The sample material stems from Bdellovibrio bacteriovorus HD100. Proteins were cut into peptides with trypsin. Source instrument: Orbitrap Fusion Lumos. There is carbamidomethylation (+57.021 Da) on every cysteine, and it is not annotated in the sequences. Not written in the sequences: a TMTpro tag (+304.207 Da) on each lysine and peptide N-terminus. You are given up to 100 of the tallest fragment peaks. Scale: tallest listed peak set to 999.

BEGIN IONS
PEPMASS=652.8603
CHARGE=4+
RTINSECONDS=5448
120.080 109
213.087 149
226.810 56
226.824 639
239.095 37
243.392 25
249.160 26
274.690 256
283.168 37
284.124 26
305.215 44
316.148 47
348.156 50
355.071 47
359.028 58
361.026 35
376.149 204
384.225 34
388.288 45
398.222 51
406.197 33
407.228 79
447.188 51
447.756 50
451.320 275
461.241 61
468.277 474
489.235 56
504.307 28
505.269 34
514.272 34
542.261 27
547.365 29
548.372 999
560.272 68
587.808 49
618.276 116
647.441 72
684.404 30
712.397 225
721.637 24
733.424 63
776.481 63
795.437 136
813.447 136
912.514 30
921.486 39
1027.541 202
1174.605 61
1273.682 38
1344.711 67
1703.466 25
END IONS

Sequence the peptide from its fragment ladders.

The precursor ion (m/z 652.8603, charge 4+) has a neutral mass of 2607.412 Da.

The y series goes from the C-terminus, and its starting value is water plus a proton (19.018):
y1 451.320: +432.302 = K(+304.21)
y2 548.372: +97.052 = P
y3 647.441: +99.069 = V
y4 776.481: +129.040 = E
End of the y ladder to MH+: 1831.94 = a gap, not read here

b ladder (N-terminus first), start = proton (1.007):
b1 468.277: +467.270 = Y with the terminal +304.21
b3 712.397: +244.120 = a gap that may be F + P, or L/I + M (this step gives no order)
b4 813.447: +101.050 = T
b5 912.514: +99.067 = V
b6 1027.541: +115.027 = D
b7 1174.605: +147.064 = F
b8 1273.682: +99.077 = V
b9 1344.711: +71.029 = A

Given the precursor mass, the b ion at 1344.711 and the y ion at 776.481 break bonds that are 488.23 apart: a gap, not read here

That gives Y{244.120}TVDFVA{488.23}EVPK; these steps do not settle the rest.

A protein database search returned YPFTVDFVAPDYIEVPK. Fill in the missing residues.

- PF: calculated 244.121, observed 244.120
- PDYI: calculated 488.227, observed 488.23
Total: 2607.412 Da calculated, 2607.412 Da from the precursor.

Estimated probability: 99%
Interpreted peaks: {"imm(F)": 120.08, "internal PD": 213.09, "y(2)²⁺": 274.69, "internal APD": 284.12, "intact tag": 305.22, "internal TVD": 316.15, "internal PDY": 376.15, "internal YIE": 406.20, "internal APDY": 447.19, "y(1)": 451.32, "internal VDFV": 461.24, "b(1)": 468.28, "internal PDYI": 489.24, "internal YIEV": 505.27, "y(2)": 548.37, "internal PFTVD": 560.27, "internal PDYIE": 618.28, "y(3)": 647.44, "a(3)": 684.40, "b(3)": 712.40, "y(4)": 776.48, "b(4)-H2O": 795.44, "b(4)": 813.45, "b(5)": 912.51, "b(6)": 1027.54, "b(7)": 1174.61, "b(8)": 1273.68, "b(9)": 1344.71}